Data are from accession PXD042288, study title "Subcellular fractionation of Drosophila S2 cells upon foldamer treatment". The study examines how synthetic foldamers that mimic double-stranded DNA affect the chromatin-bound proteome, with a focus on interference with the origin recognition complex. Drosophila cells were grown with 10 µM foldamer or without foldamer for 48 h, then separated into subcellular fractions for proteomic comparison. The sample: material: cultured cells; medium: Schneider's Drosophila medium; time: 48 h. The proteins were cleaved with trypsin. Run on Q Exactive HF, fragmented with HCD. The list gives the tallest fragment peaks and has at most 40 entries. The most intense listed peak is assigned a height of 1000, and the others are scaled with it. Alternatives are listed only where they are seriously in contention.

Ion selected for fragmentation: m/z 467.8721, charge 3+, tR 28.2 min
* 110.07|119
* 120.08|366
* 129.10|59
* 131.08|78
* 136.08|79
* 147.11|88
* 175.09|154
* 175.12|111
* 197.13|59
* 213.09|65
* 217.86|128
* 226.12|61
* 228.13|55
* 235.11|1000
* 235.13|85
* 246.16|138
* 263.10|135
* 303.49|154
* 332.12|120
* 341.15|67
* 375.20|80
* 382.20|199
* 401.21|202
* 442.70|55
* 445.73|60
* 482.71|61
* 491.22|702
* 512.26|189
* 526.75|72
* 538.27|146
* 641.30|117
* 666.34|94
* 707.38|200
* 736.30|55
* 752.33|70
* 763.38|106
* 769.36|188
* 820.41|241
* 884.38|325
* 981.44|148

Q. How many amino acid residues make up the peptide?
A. 12 residues long.

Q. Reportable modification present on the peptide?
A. No, there is none to report.

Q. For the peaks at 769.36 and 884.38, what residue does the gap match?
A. The two peaks differ by 115.02; this matches aspartate (D), residue mass 115.03.

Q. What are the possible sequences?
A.
- DFSAPDQEHEAR: 0.99

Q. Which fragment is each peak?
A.
m/z 110.07: immonium H
m/z 120.08: immonium F
m/z 175.12: y(1)
m/z 213.09: int(PD)
m/z 235.11: a(2)
m/z 246.16: y(2)
m/z 263.10: b(2)
m/z 332.12: b(3)-H2O
m/z 341.15: int(PDQ)
m/z 375.20: y(3)
m/z 442.70: y(7)++
m/z 482.71: y(8)-NH3++
m/z 491.22: y(8)++
m/z 512.26: y(4)
m/z 526.75: y(9)++
m/z 641.30: y(5)
m/z 752.33: y(6)-NH3
m/z 769.36: y(6)
m/z 884.38: y(7)
m/z 981.44: y(8)

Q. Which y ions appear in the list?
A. y1, y2, y3, y4, y5, y6, y7, y8 and y9.